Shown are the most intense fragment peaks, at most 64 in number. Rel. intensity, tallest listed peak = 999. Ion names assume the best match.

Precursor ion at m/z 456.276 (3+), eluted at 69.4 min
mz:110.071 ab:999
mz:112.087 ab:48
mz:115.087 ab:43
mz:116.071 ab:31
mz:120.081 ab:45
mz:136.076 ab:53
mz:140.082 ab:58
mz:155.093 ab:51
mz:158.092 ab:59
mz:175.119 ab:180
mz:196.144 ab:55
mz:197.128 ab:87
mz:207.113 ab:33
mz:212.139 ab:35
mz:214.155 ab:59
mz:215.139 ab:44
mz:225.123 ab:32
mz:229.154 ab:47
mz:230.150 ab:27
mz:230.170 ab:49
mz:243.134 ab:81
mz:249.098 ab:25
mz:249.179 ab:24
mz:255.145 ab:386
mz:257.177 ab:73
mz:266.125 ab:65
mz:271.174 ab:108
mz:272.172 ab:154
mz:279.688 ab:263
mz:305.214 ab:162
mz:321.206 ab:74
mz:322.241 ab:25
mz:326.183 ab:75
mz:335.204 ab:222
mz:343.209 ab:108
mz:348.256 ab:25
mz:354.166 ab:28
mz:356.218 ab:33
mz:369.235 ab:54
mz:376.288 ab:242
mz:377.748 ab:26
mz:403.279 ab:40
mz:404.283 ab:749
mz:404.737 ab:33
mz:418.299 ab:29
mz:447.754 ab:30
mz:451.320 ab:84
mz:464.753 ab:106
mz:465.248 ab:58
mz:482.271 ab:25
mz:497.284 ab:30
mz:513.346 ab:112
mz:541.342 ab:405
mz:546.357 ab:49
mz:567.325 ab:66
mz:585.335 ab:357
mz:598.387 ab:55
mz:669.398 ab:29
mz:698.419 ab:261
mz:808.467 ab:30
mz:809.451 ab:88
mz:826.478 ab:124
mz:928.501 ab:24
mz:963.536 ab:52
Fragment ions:
- y1 +R, 175.119
- y2 +P, 272.172
- y3 +A, 343.209
- y5 +EL, 585.335
- y6 +I, 698.419
- y7 +Q, 826.478
- y8 +H, 963.536
- y8^2, 482.271
- b1 +[+304.2071]-V, 404.283
- b2 +H, 541.342
- b2^2, 271.174
- b3 +Q, 669.398
- b3^2, 335.204
- y1-NH3, 158.092
- y2-NH3, 255.145
- y3-NH3, 326.183
- y5-H2O, 567.325
- y7-H2O, 808.467
- y7-NH3, 809.451
- y7-H2O^2, 404.737
- b5-NH3^2, 447.754
- a1, 376.288
- a2, 513.346
- int IE-CO, 215.139
- int IE-H2O, 225.123
- int IE, 243.134
- int HQ, 266.125
- int IEL, 356.218
- imm. H, 110.071
- imm. R-NH3, 112.087
- cleaved tag, 305.214
Top hit: [+304.2071]-VHQIELAPR
Conf.: confident
Mods: a TMTpro tag on the N-terminus
Elemental formula: C55[13C]7H104N16[15N]2O16
Monoisotopic mass: 1365.8053 Da
Share of listed intensity explained: 75%
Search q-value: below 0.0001
Species: Homo sapiens
Order taken from the database: E5-L6

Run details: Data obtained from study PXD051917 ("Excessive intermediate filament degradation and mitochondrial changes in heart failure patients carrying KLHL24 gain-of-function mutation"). Origin (species): Homo sapiens. Proteins were proteolysed with trypsin. Spectra were recorded on Orbitrap Exploris 480 using HCD fragmentation.